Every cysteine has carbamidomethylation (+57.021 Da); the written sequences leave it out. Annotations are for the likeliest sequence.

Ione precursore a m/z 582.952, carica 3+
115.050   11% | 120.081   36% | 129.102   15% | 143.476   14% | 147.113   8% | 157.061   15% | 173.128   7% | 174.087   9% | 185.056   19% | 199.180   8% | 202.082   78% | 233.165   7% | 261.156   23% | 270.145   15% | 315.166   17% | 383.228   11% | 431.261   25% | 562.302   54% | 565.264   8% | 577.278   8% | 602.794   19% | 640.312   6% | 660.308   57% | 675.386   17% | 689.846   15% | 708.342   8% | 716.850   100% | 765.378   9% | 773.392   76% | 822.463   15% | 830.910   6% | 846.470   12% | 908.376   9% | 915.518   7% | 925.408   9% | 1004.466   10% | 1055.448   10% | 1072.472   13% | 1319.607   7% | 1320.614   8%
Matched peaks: 147.113 (y1 +K); 261.156 (y2 +N); 431.261 (y4 +GI); 562.302 (y5 +M); 675.386 (y6 +I); 1319.607 (y11); 660.308 (y11^2); 716.850 (y12^2 +L); 773.392 (y13^2 +I); 202.082 (b2 +SN); 315.166 (b3 +I); 565.264 (b5 +LD[Cation:Na]); 765.378 (b7 +SI); 925.408 (b8 +C); 1072.472 (b9 +F); 129.102 (y1-H2O); 708.342 (y12-NH3^2); 185.056 (b2-NH3); 908.376 (b8-NH3); 1055.448 (b9-NH3); 174.087 (a2); 577.278 (precursor-NH3^3); 120.081 (imm. F); 1320.614 (y11 M+1)
Leading candidate: SNILDSICFIMGINK, carrying a sodium ion in place of a proton (+21.982 Da) at an undetermined site [90%]
Species: Caenorhabditis elegans
Observed mass: 1745.834 Da

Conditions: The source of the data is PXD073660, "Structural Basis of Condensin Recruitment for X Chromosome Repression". Organism: Caenorhabditis elegans. Sample details: treatment: BS3 cross-linking; dose: 0.5 mM BS3; extract: in-gel trypsin digest of cross-linked bands. The proteins were cleaved with trypsin. Acquisition was done on Orbitrap Ascend.